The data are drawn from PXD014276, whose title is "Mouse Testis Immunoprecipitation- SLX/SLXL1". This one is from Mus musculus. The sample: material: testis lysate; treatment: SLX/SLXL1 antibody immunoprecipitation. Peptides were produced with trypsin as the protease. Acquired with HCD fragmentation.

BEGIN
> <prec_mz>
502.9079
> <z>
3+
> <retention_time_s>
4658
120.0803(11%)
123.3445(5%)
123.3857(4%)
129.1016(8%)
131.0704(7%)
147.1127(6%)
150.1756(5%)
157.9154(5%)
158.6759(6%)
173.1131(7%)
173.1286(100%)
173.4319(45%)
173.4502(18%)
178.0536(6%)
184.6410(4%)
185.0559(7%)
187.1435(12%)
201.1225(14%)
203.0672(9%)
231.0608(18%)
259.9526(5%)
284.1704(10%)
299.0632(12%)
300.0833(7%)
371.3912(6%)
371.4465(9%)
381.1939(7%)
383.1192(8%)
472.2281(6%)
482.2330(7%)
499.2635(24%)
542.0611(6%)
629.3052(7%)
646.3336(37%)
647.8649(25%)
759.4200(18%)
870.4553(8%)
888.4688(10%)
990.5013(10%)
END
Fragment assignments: {"immonium F": 120.0803, "y1-H2O": 129.1016, "y1": 147.1127, "a2": 173.1286, "internal DS-H2O": 185.0559, "b2": 201.1225, "internal DS": 203.0672, "internal DD": 231.0608, "y2": 284.1704, "y3-NH3": 381.1939, "y4-NH3": 482.2330, "y4": 499.2635, "y5-NH3": 629.3052, "y5": 646.3336, "y6": 759.4200, "y7-H2O": 870.4553, "y7": 888.4688}
Best candidate: SLDDSTELFTNHK
Est. probability: 0.99
Modifications: none; Monoisotopic mass: 1505.6998 Da; Error: +1.4 ppm; Share of listed intensity explained: 58%; Cleavages seen: 7 of 12; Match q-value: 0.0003; Protein's organism: Mus musculus